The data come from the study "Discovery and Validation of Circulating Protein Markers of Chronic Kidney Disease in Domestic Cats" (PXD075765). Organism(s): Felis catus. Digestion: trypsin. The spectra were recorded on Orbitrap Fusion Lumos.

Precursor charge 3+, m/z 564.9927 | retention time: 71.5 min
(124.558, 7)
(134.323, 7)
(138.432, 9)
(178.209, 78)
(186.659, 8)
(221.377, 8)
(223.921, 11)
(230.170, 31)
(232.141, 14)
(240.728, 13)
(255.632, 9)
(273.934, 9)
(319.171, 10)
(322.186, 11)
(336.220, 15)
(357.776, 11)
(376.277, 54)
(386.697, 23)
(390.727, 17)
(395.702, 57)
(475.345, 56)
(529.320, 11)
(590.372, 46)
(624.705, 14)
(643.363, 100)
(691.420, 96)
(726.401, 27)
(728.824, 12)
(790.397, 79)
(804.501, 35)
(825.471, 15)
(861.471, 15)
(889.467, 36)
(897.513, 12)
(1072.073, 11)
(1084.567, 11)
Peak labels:
- y1, 376.28
- y2, 475.35
- y3, 590.37
- y4, 691.42
- y5, 804.50
- b3, 529.32
- b4, 643.36
- b5, 790.40
- b6, 889.47
- b5-64, 726.40
- b6-64, 825.47
- a6, 861.47
- cleaved tag, 230.17
Putative IDs:
1) [+229.1629]-PTTNM[+15.9949]VITDVK[+229.1629], 99%
Modifications: a TMT 6/10/11-plex tag on the N-terminus, oxidation on M5 and a TMT 6/10/11-plex tag on K11
Elemental formula: C68[13C]8H131N15[15N]2O23S
Theoretical neutral mass: 1691.9534 Da
Precursor error: +1.7 ppm
Share of listed intensity explained: 61%
Bonds covered: 8 of 10
Observed mass: 1691.956 Da